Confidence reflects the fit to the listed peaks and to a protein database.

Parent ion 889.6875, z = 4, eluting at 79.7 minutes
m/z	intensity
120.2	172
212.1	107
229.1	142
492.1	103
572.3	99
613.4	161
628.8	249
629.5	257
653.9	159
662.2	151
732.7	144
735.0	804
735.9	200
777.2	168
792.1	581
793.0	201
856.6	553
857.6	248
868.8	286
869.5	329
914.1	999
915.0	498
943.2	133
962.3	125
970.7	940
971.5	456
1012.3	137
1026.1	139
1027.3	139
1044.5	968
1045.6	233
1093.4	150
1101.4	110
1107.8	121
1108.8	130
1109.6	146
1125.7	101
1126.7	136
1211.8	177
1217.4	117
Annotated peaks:
y5+	613.4
y9++	572.3
y10++	628.8
y12++	735.0
y13++	792.1
y15++	914.1
y16++	970.7
b2+	229.1
b19++	1093.4
y9-NH3+	1126.7
b2-NH3+	212.1
y14++ or b15-H2O++	856.6
b18++ or y17++	1044.5
b10+ or y9-H2O+	1125.7
imm F	120.2
Candidate: NNNQFLHGTVDTQFIDENPDLFNLRPVQNR
Estimated confidence: 99%
Chemical formula: C155H235N47O50 | Monoisotopic mass: 3554.7291 Da | Share of listed intensity explained: 56% | Source protein: Pyruvate carboxylase (LOC108715122, A0A1L8GCZ4) | Observed mass: 3554.721 Da | Termini: one end was not made by the enzyme

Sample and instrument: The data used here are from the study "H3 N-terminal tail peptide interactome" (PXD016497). Origin (species): Xenopus laevis. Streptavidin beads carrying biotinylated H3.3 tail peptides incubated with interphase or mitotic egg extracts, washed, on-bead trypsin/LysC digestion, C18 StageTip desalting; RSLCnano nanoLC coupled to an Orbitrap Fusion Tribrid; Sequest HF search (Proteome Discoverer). The sample: material: egg extract; extract: biotinylated H3.3 N-terminal tail peptide pull-down, streptavidin beads. The protein sample was treated with trypsin for digestion. Spectra were acquired by HCD fragmentation. Fragment masses are of low resolution, good to about 0.5 m/z.